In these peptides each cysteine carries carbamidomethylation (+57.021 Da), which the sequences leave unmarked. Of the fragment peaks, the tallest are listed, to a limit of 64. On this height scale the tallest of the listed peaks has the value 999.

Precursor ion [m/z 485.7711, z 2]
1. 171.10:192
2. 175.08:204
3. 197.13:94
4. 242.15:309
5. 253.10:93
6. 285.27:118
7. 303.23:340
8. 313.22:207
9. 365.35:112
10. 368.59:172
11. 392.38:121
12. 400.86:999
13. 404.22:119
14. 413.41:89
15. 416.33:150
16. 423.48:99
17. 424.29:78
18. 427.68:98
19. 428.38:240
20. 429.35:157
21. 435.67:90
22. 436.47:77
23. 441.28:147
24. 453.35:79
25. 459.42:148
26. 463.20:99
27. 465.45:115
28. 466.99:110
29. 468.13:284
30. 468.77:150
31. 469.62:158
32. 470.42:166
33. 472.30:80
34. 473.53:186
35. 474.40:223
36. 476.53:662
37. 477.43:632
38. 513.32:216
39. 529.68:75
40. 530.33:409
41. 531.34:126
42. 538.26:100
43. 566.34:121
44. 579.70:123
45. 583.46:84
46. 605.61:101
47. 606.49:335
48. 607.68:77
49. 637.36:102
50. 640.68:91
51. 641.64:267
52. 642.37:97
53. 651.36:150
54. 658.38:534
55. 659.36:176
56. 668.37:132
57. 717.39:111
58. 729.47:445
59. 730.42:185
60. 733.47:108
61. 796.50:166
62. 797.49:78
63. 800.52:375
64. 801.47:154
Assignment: GLAAQNLQR (confidence 99%)
Modifications: none | Molecular formula: C40H71N15O13 | Theoretical neutral mass: 969.5356 Da | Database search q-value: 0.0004 | Protein: Histone deacetylase interacting domain-containing protein (CHLRE_03g180800v5, A0A2K3DXQ9) | Position in protein: 352-360
Ion assignments:
* 175.08 = y1
* 303.23 = y2
* 416.33 = y3
* 530.33 = y4
* 658.38 = y5
* 729.47 = y6
* 365.35 = y6^2+
* 800.52 = y7
* 400.86 = y7^2+
* 171.10 = b2
* 242.15 = b3
* 313.22 = b4
* 441.28 = b5
* 668.37 = b7
* 796.50 = b8
* 513.32 = y4-NH3
* 538.26 = b6-NH3
* 651.36 = b7-NH3
* 285.27 = a4 or y2-H2O
* 476.53 = p-H2O^2+
* 531.34 = y4 13C
* 659.36 = y5 13C
* 730.42 = y6 13C
* 797.49 = b8 13C
* 801.47 = y7 13C

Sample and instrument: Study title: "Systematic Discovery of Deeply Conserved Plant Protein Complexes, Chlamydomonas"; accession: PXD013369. The sample derives from Chlamydomonas reinhardtii. The sample: run type: fraction series; strain: UTEX 2337 (cell wall-less); material: whole cells; extract: nuclear extract (CelLytic PN kit); method: size exclusion fractionation (BioSep-SEC-s4000), Orbitrap Fusion; fraction: 34. Proteins were cut into peptides with trypsin. The fragment scans are low resolution (about ±0.5 m/z).